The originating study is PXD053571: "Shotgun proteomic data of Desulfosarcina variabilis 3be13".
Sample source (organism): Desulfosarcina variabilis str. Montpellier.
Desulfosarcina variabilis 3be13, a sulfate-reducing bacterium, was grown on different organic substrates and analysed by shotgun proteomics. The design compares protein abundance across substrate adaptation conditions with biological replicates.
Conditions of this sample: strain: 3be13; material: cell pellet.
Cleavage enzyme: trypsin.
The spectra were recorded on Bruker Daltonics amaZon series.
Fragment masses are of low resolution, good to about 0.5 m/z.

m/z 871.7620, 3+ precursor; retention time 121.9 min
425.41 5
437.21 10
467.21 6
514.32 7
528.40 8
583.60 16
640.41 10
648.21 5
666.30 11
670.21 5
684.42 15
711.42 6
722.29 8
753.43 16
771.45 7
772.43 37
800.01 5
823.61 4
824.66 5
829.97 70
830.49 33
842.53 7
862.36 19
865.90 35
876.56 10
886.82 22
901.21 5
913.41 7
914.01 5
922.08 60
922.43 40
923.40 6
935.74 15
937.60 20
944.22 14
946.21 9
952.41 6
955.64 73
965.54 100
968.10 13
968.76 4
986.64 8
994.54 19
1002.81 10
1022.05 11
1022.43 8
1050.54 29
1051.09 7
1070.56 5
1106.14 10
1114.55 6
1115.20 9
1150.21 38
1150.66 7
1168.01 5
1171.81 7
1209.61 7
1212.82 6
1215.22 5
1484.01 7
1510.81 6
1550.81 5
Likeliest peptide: SGAVAQGLSAIN[+0.9840]TYIGDNAKEDYVR
Est. probability: 0.98
Elemental formula: C112H177N31O41
Calculated monoisotopic mass: 2612.2718 Da
Mass error: -2.9 ppm
Protein: AprA (aprA, A6YCU7)
Protein positions: 63-87
Annotated peaks: 965.54 y17²⁺; 955.64 b11; 829.97 y14²⁺; 922.08 y16²⁺; 1150.21 y21²⁺; 772.43 y13²⁺; 865.90 precursor-H2O³⁺; 1050.54 y19²⁺; 886.82 y15²⁺; 937.60 b11-H2O; 862.36 y7-H2O; 994.54 y8; 684.42 b8; 666.30 b8-H2O; 1022.05 y18²⁺; 640.41 y11²⁺; 437.21 y3; 722.29 y12²⁺; 842.53 b10; 1171.81 b13; 771.45 b9; 514.32 b6; 1114.55 y20²⁺; 1070.56 b12